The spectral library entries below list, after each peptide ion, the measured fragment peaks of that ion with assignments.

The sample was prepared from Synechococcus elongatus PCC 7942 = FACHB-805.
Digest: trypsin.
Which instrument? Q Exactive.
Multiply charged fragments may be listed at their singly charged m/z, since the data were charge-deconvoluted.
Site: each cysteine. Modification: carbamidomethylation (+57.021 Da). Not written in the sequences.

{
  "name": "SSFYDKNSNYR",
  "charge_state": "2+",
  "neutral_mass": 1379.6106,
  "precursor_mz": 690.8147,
  "masses": [120.0810,615.7949,560.7761,466.7912,653.3021,136.0754,578.7891,597.7869,304.1287,542.7621,896.4051,503.7976,129.1018,897.4223,175.1186,781.4000,560.2825,147.0764,186.0877,740.8381,518.0922,448.7831,175.0714,492.8250,322.1411,306.6836,305.0201,115.9643,254.8670,205.1949,123.2684,125.4887,119.6514],
  "heights": [999,796,650,472,325,303,300,293,234,146,127,119,114,107,106,106,105,101,94,90,86,86,85,83,76,68,67,67,64,58,47,47,42],
  "label": ["Imm-F","","","","y5","Imm-Y","","","b3-H2O","","","","","","y1","y6","","a2","","","","","b2","","b3","","","","","","","",""]
}
ID confidence: confident

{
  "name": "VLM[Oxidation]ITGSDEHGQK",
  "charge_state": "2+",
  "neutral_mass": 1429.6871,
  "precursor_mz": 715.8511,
  "masses": [958.4159,360.1955,185.1649,213.1600,261.1258,857.3782,233.1321,1071.5063,110.0717,296.1971,562.7748,180.1020,175.1186,129.1023,666.2410,136.0754,435.2613,843.1689,469.2553,120.0477,639.3121,279.1587,530.0276,739.3540,147.1129,444.9015,399.6719,461.2356,306.8284,248.8562,252.2051,131.4906,130.0861,169.1338,186.8083,151.8939,126.7948],
  "heights": [999,718,690,642,637,627,468,408,233,225,217,214,202,190,182,123,117,117,111,108,104,104,103,99,91,86,85,84,82,81,80,75,74,73,70,61,54],
  "label": ["y9","b3","a2","b2","internal LM[Oxidation]","y8","internal LM[Oxidation]-CO","y10","Imm-H","b3-CH4SO","","","","y1-H2O","","","","","y4","","","","","","y1","","","","","","","","y1-NH3","","","",""]
}
ID confidence: confident

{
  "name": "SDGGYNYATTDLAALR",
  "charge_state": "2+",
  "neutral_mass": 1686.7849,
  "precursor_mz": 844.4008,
  "masses": [136.0757,931.5190,878.4391,860.4836,1094.5831,1208.6274,120.0810,779.3680,201.1240,175.1195,278.1140,210.0257,163.1120,664.3621,759.4360,147.1128,317.1096,157.1338,129.1024,543.3636,452.1789,229.1175,134.9931,288.2015,185.1288,359.2414,551.2595,1092.5411,215.1395,110.0713,1120.5695,404.2156,430.2793,271.1051,141.1020,775.3889,250.1196,765.3547,289.1862,243.1335,560.2809,356.9048,544.3514,130.0863,211.0083,218.1515,300.1564,358.1624,167.0806,577.1955,129.0659,169.0966,366.1309,1651.0502,283.1013,240.0980,1295.6272,1132.5826,992.5264,150.9886,185.0917,517.2964,185.1648,663.3845],
  "heights": [999,968,751,701,513,502,443,413,405,350,288,280,272,267,248,204,199,195,186,175,168,163,150,141,140,140,140,139,135,135,132,129,128,123,122,121,118,112,110,108,102,101,100,100,99,91,91,88,88,76,76,76,76,75,73,71,71,70,69,68,67,65,64,64],
  "label": ["Imm-Y","y9","","y8","y10","y11","","","","y1","internal GGY","","","","y7","","b4","","","y5","","","","y2","","y3","","","","","","","y4","","","","","","","","","","","","","","internal DLA","","","b6-NH3","","","","","","","","","","","","","",""]
}
ID confidence: confident

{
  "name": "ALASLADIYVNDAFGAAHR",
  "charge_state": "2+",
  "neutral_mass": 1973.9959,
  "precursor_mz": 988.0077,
  "masses": [1220.5778,1057.5127,958.4474,1448.6917,185.1283,1519.7223,729.3777,325.1865,343.1975,175.1188,254.1498,256.1654,438.2726,157.1336,642.3461,511.2762,136.0759,272.1606,1334.6597,300.1554,1333.6718,201.1235,367.2344,553.2985,844.4078,383.2145,387.1864,456.2807,1120.5820,163.1116,159.0764,658.3398,458.2230,312.1772,173.1282,1056.5846,120.0807,624.3349,322.1871,1013.5370,414.2353,385.2430,410.2775,509.3100,440.2151,211.1442,298.1761,454.2513,428.2883,571.3069,396.2243,253.1912,737.4167,527.3174,1241.6667,1203.5538,369.1763,228.1341,141.1021,110.0714,227.1394,315.1674,740.3430,169.0977],
  "heights": [999,486,477,448,437,434,400,357,325,298,258,227,218,212,207,164,158,148,147,145,142,124,121,120,118,115,114,110,91,87,83,80,75,73,71,71,69,68,63,58,58,57,55,55,53,51,49,49,49,48,47,45,45,43,43,42,40,39,36,36,36,34,34,32],
  "label": ["y11","y10","y9","y13","b2","y14","y7","b4-H2O","b4","y1","internal LAS-H2O","b3","b5-H2O","a2","b7","y5","Imm-Y","internal LAS","","internal LAD","y12","internal SL","","","y8","y3","internal SLAD","b5","","","internal AS","y6","","y2","internal SL-CO","","Imm-F","b7-H2O","","","","internal LASL","","b6-H2O","","","","y4","a5","","","","b8-H2O","b6","","y11-NH3","","","","Imm-H","","","",""]
}
ID confidence: confident